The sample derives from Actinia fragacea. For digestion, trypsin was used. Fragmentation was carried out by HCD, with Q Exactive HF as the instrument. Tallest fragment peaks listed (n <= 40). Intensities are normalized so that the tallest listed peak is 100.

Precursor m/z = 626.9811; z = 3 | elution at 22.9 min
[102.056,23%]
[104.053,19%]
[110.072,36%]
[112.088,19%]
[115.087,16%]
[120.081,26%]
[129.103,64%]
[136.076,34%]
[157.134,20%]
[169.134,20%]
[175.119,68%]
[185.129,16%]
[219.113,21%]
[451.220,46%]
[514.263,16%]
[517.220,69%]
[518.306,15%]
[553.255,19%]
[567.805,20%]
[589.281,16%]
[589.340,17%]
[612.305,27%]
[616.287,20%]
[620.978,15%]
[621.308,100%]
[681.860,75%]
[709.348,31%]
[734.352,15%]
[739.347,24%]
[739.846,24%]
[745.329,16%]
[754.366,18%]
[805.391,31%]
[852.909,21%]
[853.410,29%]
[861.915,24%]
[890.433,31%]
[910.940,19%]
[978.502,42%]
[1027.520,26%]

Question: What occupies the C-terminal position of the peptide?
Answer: Arginine (R).

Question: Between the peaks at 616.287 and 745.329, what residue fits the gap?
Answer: Difference 129.042, in line with glutamate (E) (residue mass 129.043).

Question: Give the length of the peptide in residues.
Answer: 15 residues.

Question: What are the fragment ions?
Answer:
175.119: y1 +R
978.502: y8
567.805: y9^2+ +R
681.860: y11^2+ +VE
861.915: y14^2+ +NMD
517.220: b4
616.287: b5 +V
745.329: b6 +E
451.220: b7^2+ +R
739.347: b12^2+
852.909: b14^2+ +LN
853.410: y14-NH3^2+
620.978: precursor-H2O^3+
621.308: precursor-NH3^3+
102.056: immonium E
104.053: immonium M
112.088: immonium R-NH3
136.076: immonium Y
739.846: b12^2+ 13C

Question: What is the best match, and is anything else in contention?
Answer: RNMDVERPTYTNLNR
Posterior probability: 99%

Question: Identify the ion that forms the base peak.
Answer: Ion precursor-NH3^3+ is the peak at m/z 621.308: the whole peptide after loss of ammonia.